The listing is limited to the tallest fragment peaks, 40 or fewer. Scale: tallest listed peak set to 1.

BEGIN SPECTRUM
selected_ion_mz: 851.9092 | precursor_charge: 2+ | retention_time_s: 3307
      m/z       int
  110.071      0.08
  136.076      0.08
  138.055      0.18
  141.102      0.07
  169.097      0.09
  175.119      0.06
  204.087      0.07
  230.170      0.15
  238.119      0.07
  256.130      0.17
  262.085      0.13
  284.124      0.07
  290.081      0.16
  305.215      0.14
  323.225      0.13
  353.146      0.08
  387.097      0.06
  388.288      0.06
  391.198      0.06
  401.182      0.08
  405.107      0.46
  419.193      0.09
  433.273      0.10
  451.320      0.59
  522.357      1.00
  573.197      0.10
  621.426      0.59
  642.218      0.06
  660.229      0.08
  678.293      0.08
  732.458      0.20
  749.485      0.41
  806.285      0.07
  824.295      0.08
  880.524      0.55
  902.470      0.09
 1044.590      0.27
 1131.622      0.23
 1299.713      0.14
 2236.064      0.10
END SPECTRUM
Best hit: C[Carbamidomethyl]EDPASYMQVAK[TMTpro]
Estimated confidence: 0.99
Lower-ranked matches: none found
PTMs: carbamidomethylation on C1 and a TMTpro tag on K12
Precursor error: +0.7 ppm
Cleavages seen: 9 of 11
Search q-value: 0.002
Source protein: Proton-coupled zinc antiporter SLC30A1 (Slc30a1, Q62720)
Location: 389-400
Explained peaks: 136.076 (imm. Y); 141.102 (int. PA-CO); 169.097 (int. PA); 238.119 (int. PAS-H2O); 256.130 (int. PAS); 262.085 (a2); 284.124 (int. DPA); 290.081 (b2); 305.215 (tag ion); 387.097 (b3-H2O); 405.107 (b3); 419.193 (int. PASY); 451.320 (y1); 522.357 (y2); 573.197 (b5); 621.426 (y3); 642.218 (b6-H2O); 660.229 (b6); 678.293 (int. PASYMQ); 732.458 (y4-NH3); 749.485 (y4); 880.524 (y5)

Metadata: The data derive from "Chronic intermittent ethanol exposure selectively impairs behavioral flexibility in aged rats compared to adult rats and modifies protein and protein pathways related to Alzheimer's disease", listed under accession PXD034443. The biological material was derived from Rattus norvegicus. The digestion used trypsin. The peptides were measured on Q Exactive HF.